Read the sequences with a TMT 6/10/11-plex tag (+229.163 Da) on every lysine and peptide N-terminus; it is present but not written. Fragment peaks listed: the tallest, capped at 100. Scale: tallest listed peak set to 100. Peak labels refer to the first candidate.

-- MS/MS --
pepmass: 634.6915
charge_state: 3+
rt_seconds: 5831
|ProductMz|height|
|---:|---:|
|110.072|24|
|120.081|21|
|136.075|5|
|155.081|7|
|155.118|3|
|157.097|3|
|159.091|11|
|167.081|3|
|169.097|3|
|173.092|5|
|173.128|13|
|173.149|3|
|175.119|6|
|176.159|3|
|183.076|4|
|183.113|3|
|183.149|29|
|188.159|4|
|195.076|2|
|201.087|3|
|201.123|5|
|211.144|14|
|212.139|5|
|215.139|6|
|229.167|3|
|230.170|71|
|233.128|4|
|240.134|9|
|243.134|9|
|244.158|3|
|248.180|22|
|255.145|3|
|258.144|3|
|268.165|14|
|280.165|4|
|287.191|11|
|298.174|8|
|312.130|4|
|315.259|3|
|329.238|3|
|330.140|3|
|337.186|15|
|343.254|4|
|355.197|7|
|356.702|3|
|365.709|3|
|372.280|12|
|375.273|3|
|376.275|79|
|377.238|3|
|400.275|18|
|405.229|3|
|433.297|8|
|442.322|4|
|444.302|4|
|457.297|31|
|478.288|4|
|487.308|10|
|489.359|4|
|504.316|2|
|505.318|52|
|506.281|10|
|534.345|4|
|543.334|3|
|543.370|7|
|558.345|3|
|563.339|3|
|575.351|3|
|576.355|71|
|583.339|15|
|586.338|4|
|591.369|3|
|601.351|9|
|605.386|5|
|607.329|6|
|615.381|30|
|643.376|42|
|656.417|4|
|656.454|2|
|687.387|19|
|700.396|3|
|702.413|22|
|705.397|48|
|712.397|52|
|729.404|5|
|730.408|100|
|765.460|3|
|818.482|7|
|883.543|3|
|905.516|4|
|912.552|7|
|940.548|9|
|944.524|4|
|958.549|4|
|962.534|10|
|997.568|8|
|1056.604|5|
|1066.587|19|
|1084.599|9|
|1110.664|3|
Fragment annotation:
376.275,y1 +K
505.318,y2 +E
576.355,y3 +A
705.397,y4 +E
818.482,y5 +L
905.516,y6 +S
962.534,y7 +G
287.191,b1 +G
400.275,b2 +I
457.297,b3 +G
643.376,b4 +W
730.408,b5 +S
940.548,b7 +PL
997.568,b8 +G
1084.599,b9 +S
487.308,y2-H2O
244.158,y2-H2O²⁺
558.345,y3-H2O
280.165,y3-NH3²⁺
687.387,y4-H2O
944.524,y7-H2O
712.397,b5-H2O
1066.587,b9-H2O
372.280,a2
615.381,a4
702.413,a5
912.552,a7
1056.604,a9
173.092,internal EA-CO
173.128,internal SL-CO
183.076,internal EA-H2O
183.113,internal SL-H2O
183.149,internal PL-CO
201.087,internal EA
201.123,internal SL
211.144,internal PL
215.139,internal LE-CO
240.134,internal LGS-H2O
243.134,internal LE
258.144,internal LGS
268.165,internal PLG
298.174,internal SPL
355.197,internal SPLG
159.091,W immonium
230.170,tag ion
Likeliest peptide: GIGWSPLGSLEAEK
Chance of being right: 99%
Alternatives: -
Modifications: only the fixed ones
Chemical formula: C81[13C]8H142N18[15N]2O25
Theoretical neutral mass: 1901.0664 Da
Cleavages seen: 12 of 13
From protein: Nebulin (NEB, F6U1P4)
Protein's organism: Equus caballus
Precursor neutral mass: 1901.053 Da

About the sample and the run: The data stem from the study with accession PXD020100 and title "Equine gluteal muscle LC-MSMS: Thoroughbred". Origin (species): Equus caballus. Sample details: strain: Thoroughbred; material: gluteus medius muscle; mixed groups: 5 RER-susceptible and 5 control horses in one TMT11 multiplex. Digested with trypsin. The mass spectrometer used for acquisition was Q Exactive HF.